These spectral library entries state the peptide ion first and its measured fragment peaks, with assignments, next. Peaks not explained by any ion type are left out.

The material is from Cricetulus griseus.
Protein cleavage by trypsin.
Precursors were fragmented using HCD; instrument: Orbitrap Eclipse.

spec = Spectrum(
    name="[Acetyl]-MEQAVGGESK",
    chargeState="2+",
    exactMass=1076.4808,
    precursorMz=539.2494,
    Mz=np.array([104.053,129.102,130.086,143.118,146.064,147.113,171.113,174.059,189.087,200.103,216.135,217.082,234.145,240.098,244.093,258.109,288.654,303.102,311.136,329.146,331.126,343.162,345.178,363.189,379.197,420.210,431.161,444.210,459.220,477.231,502.198,530.248,558.290,576.300,647.337,757.385,758.370,775.396,886.429,904.439]),
    i=np.array([9.1,9.8,2.8,3.0,25.3,7.2,2.1,29.4,7.4,3.3,4.2,9.2,25.6,32.3,3.4,25.6,2.6,16.7,21.7,6.1,2.4,2.1,3.3,3.2,11.3,12.9,22.6,6.5,4.1,100.0,28.7,3.9,2.4,57.1,67.9,4.3,18.2,18.0,7.6,18.5]),
    assignment=["imm. M","y(1)-H2O","y(1)-NH3","internal-AV-CO","a(1)","y(1)","internal-AV","b(1)","internal-ES-CO","internal-QA","y(2)-H2O","internal-ES","y(2)","internal-EQ-H2O","internal-GGE","internal-EQ","y(6)^2","b(2)","internal-EQA-H2O","internal-EQA","internal-GGES","internal-VGGE","y(3)-H2O","y(3)","y(8)-H2O^2","y(4)","b(3)","y(9)-NH3^2","y(5)-H2O","y(5)","b(4)","prec-H2O^2","y(6)-H2O","y(6)","y(7)","y(8)-H2O","y(8)-NH3","y(8)","y(9)-H2O","y(9)"]
)
How sure: confident

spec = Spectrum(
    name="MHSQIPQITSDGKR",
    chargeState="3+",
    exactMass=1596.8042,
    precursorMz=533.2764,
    Mz=np.array([175.119,198.124,216.098,226.119,241.112,242.150,269.107,281.651,329.182,332.175,339.203,347.671,356.139,360.236,388.718,411.701,466.187,466.241,475.265,484.198,489.595,492.763,501.273,527.275,527.606,557.815,562.295,569.287,579.272,597.282,645.336,663.343,665.359,694.336,733.889,776.427,804.385,822.393,887.459,904.485,935.477,1001.538]),
    i=np.array([11.7,5.3,18.1,25.6,5.3,4.0,36.3,5.0,5.8,16.7,4.4,7.0,4.9,22.1,5.5,9.7,7.6,6.2,9.3,23.2,11.6,4.4,43.2,7.1,9.1,4.0,39.1,12.2,8.3,75.3,5.5,100.0,11.8,8.4,4.6,46.5,3.9,38.1,7.3,11.9,4.6,30.6]),
    assignment=["y(1)","internal-PQ-CO","internal-SQ","internal-PQ","a(2)","internal-QI","b(2)","y(5)^2","internal-SQI","y(6)^2","internal-QIP","b(6)^2","b(3)","y(3)","y(7)^2","b(7)^2","b(4)-H2O","internal-HSQI","y(4)","b(4)","y(13)^3","y(9)-NH3^2","y(9)^2","prec-H2O^3","prec-H2O^3 iso1","y(10)^2","y(5)","a(5)","b(5)-H2O","b(5)","y(6)-H2O","y(6)","y(12)^2","b(6)","y(13)^2","y(7)","b(7)-H2O","b(7)","y(8)-NH3","y(8)","b(8)","y(9)"]
)
How sure: confident

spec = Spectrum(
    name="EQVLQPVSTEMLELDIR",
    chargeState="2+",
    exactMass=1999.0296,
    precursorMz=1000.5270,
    Mz=np.array([175.119,213.160,226.119,240.098,241.083,242.150,258.109,288.203,325.187,339.167,341.219,357.177,385.209,386.208,452.251,470.262,598.318,645.357,889.482,1119.581,1206.605,1402.727,1512.777,1530.786,1643.872,1644.873]),
    i=np.array([22.4,4.4,5.9,17.0,4.1,7.5,34.0,24.9,8.9,34.6,6.2,25.2,8.7,3.6,10.1,8.2,6.8,3.6,4.7,4.2,11.4,100.0,3.8,12.8,8.6,9.5]),
    assignment=["y(1)","internal-VL","internal-QP","b(2)-H2O","b(2)-NH3","internal-LQ","b(2)","y(2)","internal-QPV","b(3)-H2O","internal-QVL","b(3)","internal-PVST","y(3)-NH3","b(4)-H2O","b(4)","b(5)","y(5)","y(7)","y(9)","y(10)","y(12)","y(13)-H2O","y(13)","y(14)","y(14) iso1"]
)
How sure: confident

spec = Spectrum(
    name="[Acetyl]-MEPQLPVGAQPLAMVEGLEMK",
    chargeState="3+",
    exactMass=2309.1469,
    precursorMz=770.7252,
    Mz=np.array([174.059,254.151,282.182,303.101,339.203,407.196,453.246,528.213,535.324,577.303,592.346,609.318,641.298,706.343,805.414,835.438,891.979,936.454,1004.532,1007.491,1120.575,1217.627,1473.739,1669.861]),
    i=np.array([21.9,8.6,12.0,15.3,46.6,7.9,29.9,17.7,13.9,27.6,16.7,42.5,14.9,28.0,29.3,31.6,8.4,43.0,17.0,60.7,16.1,100.0,11.7,17.1]),
    assignment=["b(1)","internal-PVG","internal-PLA","b(2)","internal-PQL","y(3)","internal-PVGAQ","b(4)","internal-PQLPV","y(5)","internal-PQLPVG","y(11)^2","b(5)","y(6)","y(7)","y(16)^2","y(17)^2","y(8)","y(19)^2","y(9)","y(10)","y(11)","y(14)","y(16)"]
)
How sure: confident